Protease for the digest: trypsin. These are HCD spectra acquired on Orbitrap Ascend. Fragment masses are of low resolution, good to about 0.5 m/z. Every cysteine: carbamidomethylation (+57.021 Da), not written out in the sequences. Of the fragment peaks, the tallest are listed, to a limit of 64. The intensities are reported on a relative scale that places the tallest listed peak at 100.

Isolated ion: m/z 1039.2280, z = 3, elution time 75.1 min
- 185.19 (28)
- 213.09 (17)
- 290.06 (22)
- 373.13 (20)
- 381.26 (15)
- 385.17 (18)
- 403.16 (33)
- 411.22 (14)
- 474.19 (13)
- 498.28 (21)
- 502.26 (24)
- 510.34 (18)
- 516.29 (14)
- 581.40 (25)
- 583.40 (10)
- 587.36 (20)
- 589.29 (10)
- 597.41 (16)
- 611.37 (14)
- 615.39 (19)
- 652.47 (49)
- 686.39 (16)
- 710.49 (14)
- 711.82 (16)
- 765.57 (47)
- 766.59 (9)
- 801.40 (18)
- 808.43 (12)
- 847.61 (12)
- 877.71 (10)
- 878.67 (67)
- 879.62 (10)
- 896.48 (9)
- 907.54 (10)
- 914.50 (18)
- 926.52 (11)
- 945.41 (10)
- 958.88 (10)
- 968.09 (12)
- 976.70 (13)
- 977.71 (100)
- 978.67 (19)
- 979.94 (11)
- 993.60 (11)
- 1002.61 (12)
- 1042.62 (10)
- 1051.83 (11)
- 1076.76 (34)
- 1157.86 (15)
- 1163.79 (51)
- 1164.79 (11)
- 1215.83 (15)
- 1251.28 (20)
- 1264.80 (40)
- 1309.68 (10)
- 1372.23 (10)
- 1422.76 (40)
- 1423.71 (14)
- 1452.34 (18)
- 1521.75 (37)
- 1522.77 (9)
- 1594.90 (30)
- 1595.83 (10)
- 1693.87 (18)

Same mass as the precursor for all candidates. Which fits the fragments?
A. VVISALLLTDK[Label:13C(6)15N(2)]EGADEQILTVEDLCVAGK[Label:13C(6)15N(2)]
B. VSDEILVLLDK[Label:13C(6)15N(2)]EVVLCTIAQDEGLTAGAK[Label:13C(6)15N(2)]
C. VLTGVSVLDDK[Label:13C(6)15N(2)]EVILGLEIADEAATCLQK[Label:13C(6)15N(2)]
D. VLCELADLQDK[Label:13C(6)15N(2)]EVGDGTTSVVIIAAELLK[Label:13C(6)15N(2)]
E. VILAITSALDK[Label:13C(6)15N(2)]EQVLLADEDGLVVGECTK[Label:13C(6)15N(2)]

The answer is D.

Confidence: near certain, 99%
Matched peaks:
a2 185.19
b2 213.09
b3 373.13
y3 381.26
b4 502.26
y4 510.34
y5 581.40
a5 587.36
b5-18 597.41
b5 615.39
y6 652.47
b6 686.39
b12^2 or y14^2 711.82
y7 765.57
y7+i 766.59
b7 801.40
b15^2 or y17^2 847.61
y8 878.67
y8+i 879.62
b8-18 896.48
b8 914.50
b17^2 926.52
b18-18^2 968.09
y9 977.71
y9+i 978.67
y19^2 979.94
b9 1042.62
y10 1076.76
y11 1163.79
y11+i 1164.79
y23^2 1215.83
y24^2 1251.28
y12 1264.80
y26^2 1372.23
b12 1422.76
b12+i 1423.71
y27^2 1452.34
b13 1521.75
b13+i 1522.77
y16 1594.90
y16+i 1595.83
b15 1693.87